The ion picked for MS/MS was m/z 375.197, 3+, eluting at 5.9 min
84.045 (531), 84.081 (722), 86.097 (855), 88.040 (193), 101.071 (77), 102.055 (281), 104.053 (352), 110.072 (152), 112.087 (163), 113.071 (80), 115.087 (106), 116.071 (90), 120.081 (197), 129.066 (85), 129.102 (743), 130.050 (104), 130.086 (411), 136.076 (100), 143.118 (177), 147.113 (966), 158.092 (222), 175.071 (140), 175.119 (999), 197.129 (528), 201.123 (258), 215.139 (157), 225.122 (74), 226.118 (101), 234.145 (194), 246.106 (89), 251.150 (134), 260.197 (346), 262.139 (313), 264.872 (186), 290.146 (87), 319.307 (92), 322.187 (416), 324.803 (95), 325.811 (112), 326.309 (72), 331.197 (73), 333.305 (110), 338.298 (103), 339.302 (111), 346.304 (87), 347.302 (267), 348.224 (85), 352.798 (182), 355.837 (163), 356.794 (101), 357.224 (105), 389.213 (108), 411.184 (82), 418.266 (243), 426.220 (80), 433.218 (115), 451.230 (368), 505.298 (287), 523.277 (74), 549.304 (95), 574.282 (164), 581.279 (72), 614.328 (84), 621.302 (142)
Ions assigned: 175.119 = y1, 84.081 = imm K-NH3, 84.045 = imm E-H2O, 322.187 = y2, 451.230 = y3, 102.055 = imm E, 158.092 = y1-NH3, 120.081 = imm F, 88.040 = imm D, 574.282 = b5, 112.087 = imm R-NH3, 433.218 = y3-H2O, 226.118 = y3^2, 101.071 = imm Q, 331.197 = b3
Potential peptides:
1. KTTQDVEFR [confident, 98%]
PTMs: none
Calculated mass: 1122.5669 Da
Intensity explained: 32%
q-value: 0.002
Protein: Cytochrome P450 2C70 (Cyp2c70, Q91W64)
Protein positions: 368-376

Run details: Sample organism: Mus musculus. The sample: strain: C57BL/6; material: liver; health: healthy adult male; extract: tryptic and Lys-C peptides. The protease used was trypsin. Instrument: Q Exactive.